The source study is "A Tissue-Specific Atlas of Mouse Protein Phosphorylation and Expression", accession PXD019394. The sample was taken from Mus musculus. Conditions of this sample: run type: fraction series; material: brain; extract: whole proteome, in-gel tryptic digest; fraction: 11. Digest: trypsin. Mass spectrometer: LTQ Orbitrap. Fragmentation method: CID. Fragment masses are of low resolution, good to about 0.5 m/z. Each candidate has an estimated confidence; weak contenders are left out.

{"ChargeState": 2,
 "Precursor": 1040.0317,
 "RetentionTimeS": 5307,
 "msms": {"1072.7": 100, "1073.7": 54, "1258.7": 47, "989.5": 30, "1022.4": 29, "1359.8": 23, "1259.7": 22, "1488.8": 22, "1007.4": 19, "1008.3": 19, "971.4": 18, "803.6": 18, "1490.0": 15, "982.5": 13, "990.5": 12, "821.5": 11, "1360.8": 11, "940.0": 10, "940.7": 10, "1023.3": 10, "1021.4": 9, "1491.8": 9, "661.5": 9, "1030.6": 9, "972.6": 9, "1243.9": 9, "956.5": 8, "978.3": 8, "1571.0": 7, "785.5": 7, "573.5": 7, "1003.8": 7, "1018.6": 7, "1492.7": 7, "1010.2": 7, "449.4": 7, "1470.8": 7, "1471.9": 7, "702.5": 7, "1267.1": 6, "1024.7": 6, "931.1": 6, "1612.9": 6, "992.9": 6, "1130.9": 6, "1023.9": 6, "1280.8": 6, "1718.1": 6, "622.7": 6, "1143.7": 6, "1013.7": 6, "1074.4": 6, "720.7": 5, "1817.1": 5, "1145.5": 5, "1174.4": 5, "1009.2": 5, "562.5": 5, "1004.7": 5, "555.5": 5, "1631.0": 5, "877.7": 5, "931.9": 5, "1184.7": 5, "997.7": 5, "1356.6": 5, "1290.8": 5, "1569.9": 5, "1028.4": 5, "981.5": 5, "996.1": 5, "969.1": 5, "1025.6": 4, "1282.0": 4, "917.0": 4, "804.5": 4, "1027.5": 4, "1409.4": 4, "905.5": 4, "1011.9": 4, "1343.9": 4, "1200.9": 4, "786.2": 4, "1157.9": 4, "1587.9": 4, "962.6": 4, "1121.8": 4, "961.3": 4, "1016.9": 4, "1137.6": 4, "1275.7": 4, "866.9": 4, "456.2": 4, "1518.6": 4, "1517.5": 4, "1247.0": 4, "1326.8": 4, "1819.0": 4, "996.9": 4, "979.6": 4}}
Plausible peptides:
1) SLFGSVETWPWQVLSTGGK 0.99
Formula: C97H143N23O28 | Mass error: +0.7 ppm | Bond coverage: 11 of 18 | Species: Mus musculus | Stretches of unproven order: S1-L2, F3-S5, P10-W11, S15-T16, G17-K19
Ions assigned:
mz,ion
449.4,y5
562.5,y6
573.5,b6-H2O
661.5,y7
702.5,b7-H2O
803.6,b8-H2O
804.5,b8-H2O iso1
821.5,b8
940.0,y17++
979.6,a9
989.5,b9-H2O
990.5,b9-H2O iso1
1007.4,b9
1072.7,y10
1073.7,y10 iso1
1258.7,y11
1259.7,y11 iso1
1290.8,b11
1359.8,y12
1360.8,y12 iso1
1470.8,y13-H2O
1488.8,y13
1569.9,y14-H2O
1587.9,y14
1612.9,b14-H2O
1631.0,b14
1819.0,b16